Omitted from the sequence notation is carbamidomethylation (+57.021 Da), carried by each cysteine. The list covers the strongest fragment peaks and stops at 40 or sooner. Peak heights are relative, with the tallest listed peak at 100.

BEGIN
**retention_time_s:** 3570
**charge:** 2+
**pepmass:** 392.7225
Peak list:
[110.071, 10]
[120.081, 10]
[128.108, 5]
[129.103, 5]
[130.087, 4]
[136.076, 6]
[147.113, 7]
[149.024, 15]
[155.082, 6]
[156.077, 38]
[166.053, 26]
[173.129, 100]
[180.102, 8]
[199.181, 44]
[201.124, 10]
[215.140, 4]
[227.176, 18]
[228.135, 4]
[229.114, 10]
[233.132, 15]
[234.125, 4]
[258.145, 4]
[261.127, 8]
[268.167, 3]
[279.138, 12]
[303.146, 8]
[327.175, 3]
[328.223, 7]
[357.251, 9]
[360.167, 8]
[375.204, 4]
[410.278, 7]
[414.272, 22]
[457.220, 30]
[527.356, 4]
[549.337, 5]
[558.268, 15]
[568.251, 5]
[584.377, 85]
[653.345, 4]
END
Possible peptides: {"LLTPGFH": "98%"}
Modified residues: none; Molecular formula: C38H57N9O9; Precursor error: +3.2 ppm; Backbone bonds with an ion: 5 of 6; Species: Danio rerio; Measured neutral mass: 783.430 Da
Peak assignments: imm(H) = 110.071, imm(F) = 120.081, y1 = 156.077, a2 = 199.181, b2 = 227.176, y4++ = 229.114, y2 = 303.146, y6-H2O++ = 327.175, b3 = 328.223, y3 = 360.167, y4 = 457.220, y5 = 558.268, y6-H2O = 653.345

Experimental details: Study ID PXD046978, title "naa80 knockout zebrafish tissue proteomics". The sample is from Danio rerio. The sample: material: gut; genotype: wild type. Enzyme: trypsin. Instrument: Orbitrap Exploris 480, HCD.